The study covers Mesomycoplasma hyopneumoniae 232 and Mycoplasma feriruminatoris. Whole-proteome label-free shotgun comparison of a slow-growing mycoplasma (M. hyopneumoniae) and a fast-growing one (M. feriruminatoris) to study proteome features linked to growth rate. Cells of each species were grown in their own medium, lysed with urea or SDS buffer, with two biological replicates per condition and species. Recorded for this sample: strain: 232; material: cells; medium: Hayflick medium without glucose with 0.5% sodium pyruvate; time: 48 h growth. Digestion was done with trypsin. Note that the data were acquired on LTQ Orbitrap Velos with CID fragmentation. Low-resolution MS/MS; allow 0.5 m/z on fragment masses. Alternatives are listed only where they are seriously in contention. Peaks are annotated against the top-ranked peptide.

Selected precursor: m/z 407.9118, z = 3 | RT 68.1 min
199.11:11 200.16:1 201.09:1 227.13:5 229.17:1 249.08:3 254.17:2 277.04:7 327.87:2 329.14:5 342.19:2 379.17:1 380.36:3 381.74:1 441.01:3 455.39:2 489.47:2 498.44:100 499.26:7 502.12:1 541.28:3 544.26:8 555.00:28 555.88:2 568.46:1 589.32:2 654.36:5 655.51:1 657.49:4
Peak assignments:
- 199.11: a2
- 227.13: b2
- 342.19: b3
- 441.01: y7++
- 498.44: y8++
- 541.28: y4
- 555.00: y9++
- 654.36: y5
- 655.51: y5 isotope
Proposed sequence: LIDLIIEQHK
Certainty: secure, 99%
Mods: none
Theoretical neutral mass: 1220.7129 Da
Error: +0.6 ppm
Explained intensity: 74%
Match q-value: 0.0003
Protein match: DNA topoisomerase (ATP-hydrolyzing) (gyrA, Q600B1)
Location: 501-510
Species: Mesomycoplasma hyopneumoniae
Precursor neutral mass: 1220.714 Da